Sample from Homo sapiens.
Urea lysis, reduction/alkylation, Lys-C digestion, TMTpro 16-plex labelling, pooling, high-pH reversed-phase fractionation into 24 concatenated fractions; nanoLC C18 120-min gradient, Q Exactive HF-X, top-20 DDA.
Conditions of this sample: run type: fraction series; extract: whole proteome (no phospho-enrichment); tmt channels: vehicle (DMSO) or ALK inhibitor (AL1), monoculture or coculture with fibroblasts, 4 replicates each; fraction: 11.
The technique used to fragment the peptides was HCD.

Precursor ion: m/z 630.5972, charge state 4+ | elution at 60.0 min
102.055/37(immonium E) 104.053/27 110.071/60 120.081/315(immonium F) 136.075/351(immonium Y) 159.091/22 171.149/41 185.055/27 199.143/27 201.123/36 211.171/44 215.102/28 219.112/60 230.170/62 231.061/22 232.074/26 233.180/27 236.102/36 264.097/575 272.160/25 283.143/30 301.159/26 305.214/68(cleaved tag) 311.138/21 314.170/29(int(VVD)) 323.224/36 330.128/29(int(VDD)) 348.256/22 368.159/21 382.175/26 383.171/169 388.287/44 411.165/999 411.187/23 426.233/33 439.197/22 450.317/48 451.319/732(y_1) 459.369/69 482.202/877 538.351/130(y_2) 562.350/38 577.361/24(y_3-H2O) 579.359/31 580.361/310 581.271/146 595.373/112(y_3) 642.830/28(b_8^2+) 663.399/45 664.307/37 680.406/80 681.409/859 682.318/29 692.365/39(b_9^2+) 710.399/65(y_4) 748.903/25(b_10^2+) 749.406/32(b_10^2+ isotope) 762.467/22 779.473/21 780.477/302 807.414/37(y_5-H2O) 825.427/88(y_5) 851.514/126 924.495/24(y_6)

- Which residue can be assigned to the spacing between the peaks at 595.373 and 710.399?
  The spacing of 115.026 matches aspartate (D), whose residue mass is 115.027.

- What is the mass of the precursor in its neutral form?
  Take the m/z, subtract 1.00728, multiply what remains by 4, and you get 2518.360 Da.

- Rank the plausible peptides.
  {"[TMTpro]-RDPAFTYEVIVVDDGSK[TMTpro]": "high"}

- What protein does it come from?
  Dolichyl-phosphate beta-glucosyltransferase (ALG5, Q9Y673), residues 97 to 113.